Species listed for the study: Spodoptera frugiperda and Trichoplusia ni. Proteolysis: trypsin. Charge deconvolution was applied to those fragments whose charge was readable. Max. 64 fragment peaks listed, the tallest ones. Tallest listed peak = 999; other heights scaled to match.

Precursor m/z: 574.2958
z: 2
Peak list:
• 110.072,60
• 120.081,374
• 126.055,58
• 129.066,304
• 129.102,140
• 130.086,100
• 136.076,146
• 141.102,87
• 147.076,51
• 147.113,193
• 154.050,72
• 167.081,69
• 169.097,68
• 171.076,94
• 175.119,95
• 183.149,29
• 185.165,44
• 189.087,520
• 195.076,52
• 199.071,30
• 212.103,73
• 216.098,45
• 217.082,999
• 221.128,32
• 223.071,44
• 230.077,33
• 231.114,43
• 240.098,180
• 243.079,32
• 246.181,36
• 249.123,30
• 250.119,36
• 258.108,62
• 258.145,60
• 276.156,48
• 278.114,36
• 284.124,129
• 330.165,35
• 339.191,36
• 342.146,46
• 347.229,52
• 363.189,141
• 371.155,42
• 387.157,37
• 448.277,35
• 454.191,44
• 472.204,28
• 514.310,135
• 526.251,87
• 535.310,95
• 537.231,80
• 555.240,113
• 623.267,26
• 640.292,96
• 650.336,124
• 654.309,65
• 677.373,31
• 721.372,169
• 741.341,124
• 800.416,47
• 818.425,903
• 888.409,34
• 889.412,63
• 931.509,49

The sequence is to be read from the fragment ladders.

The 2+ precursor ion, m/z 574.2958, has neutral mass 1146.577 Da.

y series, C-terminal end first, starting from the mass of water plus a proton (19.018):
y1 147.113: +128.095 = K
y2 246.181: +99.068 = V
y3 347.229: +101.048 = T
y4 448.277: +101.048 = T
y5 535.310: +87.033 = S
y6 650.336: +115.026 = D
y7 721.372: +71.036 = A
y8 818.425: +97.053 = P
y9 931.509: +113.084 = L/I
Going from the last y ion to the whole peptide (MH+): 216.08 = tentatively D + T, or E + S, order unknown

b ions in order from the N-terminus, measured from a proton (1.007):
b2 217.082: +216.075 = tentatively D + T, or E + S, order unknown
b3 330.165: +113.083 = L/I

Partial sequence: <216.075>LPADSTTVK. L is written for L/I.

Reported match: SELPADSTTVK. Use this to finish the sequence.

SE weighs 216.075, for the gap of 216.075.
The whole peptide comes to 1146.577 Da, against 1146.577 measured.

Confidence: confident
Annotated peaks: {"y1": 147.113, "y2": 246.181, "y3": 347.229, "y4": 448.277, "y5": 535.310, "y6": 650.336, "y7": 721.372, "y8": 818.425, "y9": 931.509, "b2": 217.082, "b3": 330.165, "y1-H2O": 129.102, "y1-NH3": 130.086, "y8-H2O": 800.416, "b2-H2O": 199.071, "a2": 189.087, "internal PA-CO": 141.102, "internal PA": 169.097, "internal PAD": 284.124, "internal PADS": 371.155, "internal PADST": 472.204}